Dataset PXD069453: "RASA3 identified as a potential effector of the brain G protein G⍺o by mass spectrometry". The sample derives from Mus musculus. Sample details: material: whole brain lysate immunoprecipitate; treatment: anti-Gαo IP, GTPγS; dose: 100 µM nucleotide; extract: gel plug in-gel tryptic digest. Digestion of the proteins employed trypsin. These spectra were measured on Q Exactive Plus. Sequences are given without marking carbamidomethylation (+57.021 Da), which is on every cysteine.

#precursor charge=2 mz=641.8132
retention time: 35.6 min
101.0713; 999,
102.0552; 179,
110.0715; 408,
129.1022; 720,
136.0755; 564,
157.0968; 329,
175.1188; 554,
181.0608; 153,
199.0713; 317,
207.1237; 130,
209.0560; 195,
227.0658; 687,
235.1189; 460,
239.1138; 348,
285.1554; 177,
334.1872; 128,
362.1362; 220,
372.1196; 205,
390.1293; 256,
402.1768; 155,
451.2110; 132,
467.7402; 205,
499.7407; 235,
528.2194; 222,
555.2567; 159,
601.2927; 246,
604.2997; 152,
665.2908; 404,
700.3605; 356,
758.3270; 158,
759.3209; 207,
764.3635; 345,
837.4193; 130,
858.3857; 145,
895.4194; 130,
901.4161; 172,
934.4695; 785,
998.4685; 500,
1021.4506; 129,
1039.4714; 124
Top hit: GVQPHVVEM(ox)DR, probability 99%
Modified residues: oxidation on M9; Cleavages seen: 6 of 10; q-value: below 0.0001; Protein match: LIM zinc-binding domain-containing Nebulette (Nebl, Q9DC07); Taxon: Mus musculus; Observed mass: 1281.612 Da; Residues whose order the peaks leave open: G1-V2, V7-D10
Labelled peaks: 101.0713 (imm(Q)), 102.0552 (imm(E)), 110.0715 (imm(H)), 129.1022 (a2), 157.0968 (b2), 175.1188 (y1), 285.1554 (b3), 334.1872 (internal PHV), 451.2110 (y7++), 467.7402 (y8-CH4SO++), 499.7407 (y8++), 555.2567 (y9-NH3++), 601.2927 (y5-CH4SO), 604.2997 (y10-H2O++), 665.2908 (y5), 700.3605 (y6-CH4SO), 764.3635 (y6), 837.4193 (y7-CH4SO), 901.4161 (y7), 934.4695 (y8-CH4SO), 998.4685 (y8)